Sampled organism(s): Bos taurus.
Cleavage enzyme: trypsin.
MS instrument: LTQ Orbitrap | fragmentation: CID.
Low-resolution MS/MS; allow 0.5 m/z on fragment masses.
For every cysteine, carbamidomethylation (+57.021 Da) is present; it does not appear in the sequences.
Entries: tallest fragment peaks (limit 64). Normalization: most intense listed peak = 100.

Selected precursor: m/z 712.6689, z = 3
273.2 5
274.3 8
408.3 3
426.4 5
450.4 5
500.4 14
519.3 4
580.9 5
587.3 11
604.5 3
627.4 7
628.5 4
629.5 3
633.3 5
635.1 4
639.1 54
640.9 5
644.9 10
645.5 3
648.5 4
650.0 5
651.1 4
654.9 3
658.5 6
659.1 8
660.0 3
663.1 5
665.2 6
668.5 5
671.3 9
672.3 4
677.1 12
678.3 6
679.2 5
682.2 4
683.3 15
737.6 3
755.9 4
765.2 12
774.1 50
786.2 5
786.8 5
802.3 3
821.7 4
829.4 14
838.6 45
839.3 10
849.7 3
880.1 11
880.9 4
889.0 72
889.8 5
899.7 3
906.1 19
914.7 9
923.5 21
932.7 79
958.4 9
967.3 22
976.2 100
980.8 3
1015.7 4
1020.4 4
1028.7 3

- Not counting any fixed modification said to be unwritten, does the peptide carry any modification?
  No, nothing to report.

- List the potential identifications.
  ANSSTEETCQELASKPEVR, almost certain

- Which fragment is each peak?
  274.3 is y2+ +VR, 500.4 is y4+ +PE, 1028.7 is y9+, 774.1 is y13++, 838.6 is y14++ +E, 889.0 is y15++ +T, 932.7 is y16++ +S, 976.2 is y17++ +S, 273.2 is b3+ +ANS, 829.4 is y14-H2O++, 880.1 is y15-H2O++, 802.3 is b8-H2O+, 967.3 is y17-H2O++ or y17-NH3++

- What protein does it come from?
  PAXIP1 associated glutamate rich protein 1 (PRRT2, A0AAA9TQS6), residues 172 to 190.

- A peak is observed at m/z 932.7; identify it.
  The peak at m/z 932.7 is y16++: the last 16 residues (STEETCQELASKPEVR), charge 2+.

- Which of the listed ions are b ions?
  b3.

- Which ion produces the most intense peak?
  m/z 976.2 is y17++: the last 17 residues (SSTEETCQELASKPEVR), charge 2+.